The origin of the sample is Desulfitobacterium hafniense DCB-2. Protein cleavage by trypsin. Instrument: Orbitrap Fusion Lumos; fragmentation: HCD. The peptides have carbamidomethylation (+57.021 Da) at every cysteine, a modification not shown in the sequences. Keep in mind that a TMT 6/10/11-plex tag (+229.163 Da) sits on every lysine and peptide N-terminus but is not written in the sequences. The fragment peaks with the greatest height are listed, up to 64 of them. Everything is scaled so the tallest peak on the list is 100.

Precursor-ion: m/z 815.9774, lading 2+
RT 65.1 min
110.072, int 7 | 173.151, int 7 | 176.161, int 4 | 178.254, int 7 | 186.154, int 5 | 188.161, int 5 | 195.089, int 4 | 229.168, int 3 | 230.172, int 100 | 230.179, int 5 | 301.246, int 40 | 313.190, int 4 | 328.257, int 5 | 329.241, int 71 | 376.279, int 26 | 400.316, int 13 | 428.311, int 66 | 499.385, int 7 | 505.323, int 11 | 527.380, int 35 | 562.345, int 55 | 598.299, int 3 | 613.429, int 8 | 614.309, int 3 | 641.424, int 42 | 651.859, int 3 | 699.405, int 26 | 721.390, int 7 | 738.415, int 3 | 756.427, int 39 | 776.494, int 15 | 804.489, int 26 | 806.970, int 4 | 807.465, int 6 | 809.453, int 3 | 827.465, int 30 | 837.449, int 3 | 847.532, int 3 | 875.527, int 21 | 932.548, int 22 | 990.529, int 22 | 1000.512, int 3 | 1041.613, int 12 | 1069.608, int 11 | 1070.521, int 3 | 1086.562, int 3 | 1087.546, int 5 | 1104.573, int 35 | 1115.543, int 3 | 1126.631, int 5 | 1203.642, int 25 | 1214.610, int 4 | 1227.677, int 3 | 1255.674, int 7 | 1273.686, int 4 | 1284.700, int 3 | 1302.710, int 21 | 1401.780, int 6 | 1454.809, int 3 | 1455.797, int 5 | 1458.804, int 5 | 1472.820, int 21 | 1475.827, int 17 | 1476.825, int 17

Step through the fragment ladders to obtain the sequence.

With a charge of 2+, the precursor at m/z 815.9774 amounts to 1629.940 Da as a neutral molecule.

y series from the C-terminal end, starting value H2O + H+ (19.018):
y1 376.279: +357.261 = K(+229.16)
y2 505.323: +129.044 = E
y3 562.345: +57.022 = G
y4 699.405: +137.060 = H
y5 756.427: +57.022 = G
y6 827.465: +71.038 = A
y7 990.529: +163.064 = Y
y8 1104.573: +114.044 = N
y9 1203.642: +99.069 = V
y10 1302.710: +99.068 = V
Beyond the last y ion, up to the whole peptide (MH+): 328.24 = V with the terminal +229.16

b ladder from the N-terminus, baseline proton = 1.007:
b1 329.241: +328.234 = V with the terminal +229.16
b2 428.311: +99.070 = V
b3 527.380: +99.069 = V
b4 641.424: +114.044 = N
b5 804.489: +163.065 = Y
b6 875.527: +71.038 = A
b7 932.548: +57.021 = G
b8 1069.608: +137.060 = H
b9 1126.631: +57.023 = G
b10 1255.674: +129.043 = E
Final b -> MH+ less water: 357.26 = K(+229.16)

The peptide assignment is VVVNYAGHGEK, for which the calculated mass is 1629.924 Da.

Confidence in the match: 99%
Ions assigned:
y1 376.279
y2 505.323
y3 562.345
y4 699.405
y5 756.427
y6 827.465
y7 990.529
y8 1104.573
y9 1203.642
y10 1302.710
y10++ 651.859
b1 329.241
b2 428.311
b3 527.380
b4 641.424
b5 804.489
b6 875.527
b7 932.548
b8 1069.608
b9 1126.631
b10 1255.674
y5-H2O 738.415
y6-H2O 809.453
y8-H2O 1086.562
y8-NH3 1087.546
y10-H2O 1284.700
a1 301.246
a2 400.316
a3 499.385
a4 613.429
a5 776.494
a6 847.532
a8 1041.613
a10 1227.677
prec-H2O++ 806.970
prec-NH3++ 807.465
int GH 195.089
int VVN 313.190
H immonium 110.072
whole tag 230.172